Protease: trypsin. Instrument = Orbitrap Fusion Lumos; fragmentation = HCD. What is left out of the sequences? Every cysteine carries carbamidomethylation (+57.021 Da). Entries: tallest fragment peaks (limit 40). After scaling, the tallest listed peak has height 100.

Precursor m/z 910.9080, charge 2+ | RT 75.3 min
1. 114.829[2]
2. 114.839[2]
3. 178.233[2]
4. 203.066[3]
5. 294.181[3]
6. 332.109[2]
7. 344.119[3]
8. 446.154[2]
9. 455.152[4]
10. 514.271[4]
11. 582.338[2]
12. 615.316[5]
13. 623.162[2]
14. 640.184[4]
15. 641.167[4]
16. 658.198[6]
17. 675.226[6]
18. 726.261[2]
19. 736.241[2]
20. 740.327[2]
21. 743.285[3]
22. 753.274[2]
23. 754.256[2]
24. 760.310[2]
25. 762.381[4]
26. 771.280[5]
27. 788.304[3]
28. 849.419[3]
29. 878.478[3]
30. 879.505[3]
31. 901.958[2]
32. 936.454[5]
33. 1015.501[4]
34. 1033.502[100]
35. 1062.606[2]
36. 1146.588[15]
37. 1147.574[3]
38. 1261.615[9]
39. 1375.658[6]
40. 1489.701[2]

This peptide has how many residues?
16 residues in total.

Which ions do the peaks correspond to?
294.181 y2; 514.271 y4; 615.316 y5; 762.381 y6; 849.419 y7; 936.454 y8; 1033.502 y9; 1146.588 y10; 1261.615 y11; 1375.658 y12; 1489.701 y13; 203.066 b2; 332.109 b3; 446.154 b4; 675.226 b6; 788.304 b7; 1015.501 y9-H2O; 658.198 b6-NH3; 771.280 b7-NH3; 760.310 a7; 344.119 internal NND

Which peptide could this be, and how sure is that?
SDENNDLPSSFTGYFK
Certainty: confident

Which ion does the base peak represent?
The ion observed at m/z 1033.502 is y9. It represents the last 9 residues (PSSFTGYFK), charge 1+.